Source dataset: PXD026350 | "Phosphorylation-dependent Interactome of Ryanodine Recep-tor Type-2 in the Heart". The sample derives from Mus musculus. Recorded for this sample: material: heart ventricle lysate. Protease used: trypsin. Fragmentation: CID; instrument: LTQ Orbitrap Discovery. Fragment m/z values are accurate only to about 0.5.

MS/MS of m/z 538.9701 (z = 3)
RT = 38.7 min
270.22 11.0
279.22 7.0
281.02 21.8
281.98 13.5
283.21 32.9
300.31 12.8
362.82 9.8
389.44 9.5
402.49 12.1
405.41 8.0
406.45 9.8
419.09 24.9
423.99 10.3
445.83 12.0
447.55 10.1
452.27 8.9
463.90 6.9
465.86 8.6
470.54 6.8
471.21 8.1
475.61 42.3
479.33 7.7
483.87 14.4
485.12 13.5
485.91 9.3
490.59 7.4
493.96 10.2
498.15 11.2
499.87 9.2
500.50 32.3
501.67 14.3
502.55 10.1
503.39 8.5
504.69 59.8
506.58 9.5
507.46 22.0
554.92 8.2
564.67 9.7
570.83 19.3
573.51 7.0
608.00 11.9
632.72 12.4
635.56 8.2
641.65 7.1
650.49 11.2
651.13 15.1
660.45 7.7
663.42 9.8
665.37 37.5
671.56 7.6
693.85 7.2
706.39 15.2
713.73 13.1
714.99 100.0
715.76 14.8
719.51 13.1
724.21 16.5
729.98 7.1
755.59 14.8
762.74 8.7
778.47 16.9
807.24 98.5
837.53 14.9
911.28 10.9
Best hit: [Carbamidomethyl]-VPKENVLIGEGAGFK [75%]
Measured neutral mass: 1613.888 Da
What each peak is:
362.82: b6^2
475.61: b8^2
479.33: y5
504.69: b9^2
665.37: y7
706.39: b6-18
729.98: y14^2
778.47: y8
837.53: b7